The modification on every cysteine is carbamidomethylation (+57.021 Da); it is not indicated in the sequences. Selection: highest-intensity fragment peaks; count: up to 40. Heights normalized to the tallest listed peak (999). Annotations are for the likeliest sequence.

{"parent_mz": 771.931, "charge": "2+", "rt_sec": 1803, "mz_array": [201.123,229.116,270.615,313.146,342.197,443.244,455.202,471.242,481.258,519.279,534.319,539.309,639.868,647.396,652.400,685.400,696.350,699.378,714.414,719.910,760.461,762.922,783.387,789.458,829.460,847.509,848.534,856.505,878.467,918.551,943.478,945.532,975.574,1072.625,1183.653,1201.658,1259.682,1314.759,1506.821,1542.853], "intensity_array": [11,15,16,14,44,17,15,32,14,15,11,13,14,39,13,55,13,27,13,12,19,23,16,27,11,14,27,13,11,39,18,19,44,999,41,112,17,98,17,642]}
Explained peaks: a2 (201.123); b2 (229.116); internal PGAS (313.146); b3 (342.197); a4 (443.244); b4 (471.242); y4 (534.319); y5 (647.396); b7 (696.350); y13(2+) (714.414); p-H2O(2+) (762.922); b8 (783.387); y7 (847.509); b9-H2O (878.467); y8 (918.551); y9 (975.574); y10 (1072.625); y11-H2O (1183.653); y11 (1201.658); b12 (1259.682); y12 (1314.759); p (1542.853)
Peptide call: DLLEPGASILLHHK, probability 0.99
Molecular formula: C70H115N19O20; Theoretical neutral mass: 1541.8566 Da; Share of listed intensity explained: 87%; Cleavages seen: 11 of 13; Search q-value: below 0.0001; Protein match: 26S proteasome regulatory subunit 4 homolog (PDIGIT_LOCUS6434, A0A9W4XQ74); Residues: 164-177; Protein's organism: Periconia digitata; Observed mass: 1541.847 Da; Order taken from the database: L11-H12, H13-K14

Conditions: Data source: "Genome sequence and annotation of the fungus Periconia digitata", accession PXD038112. Sample source (organism): Periconia digitata. The sample: strain: Y3 (CNCM I-4278); material: mycelium. The protease here was trypsin. Mass spectrometer used: timsTOF Pro.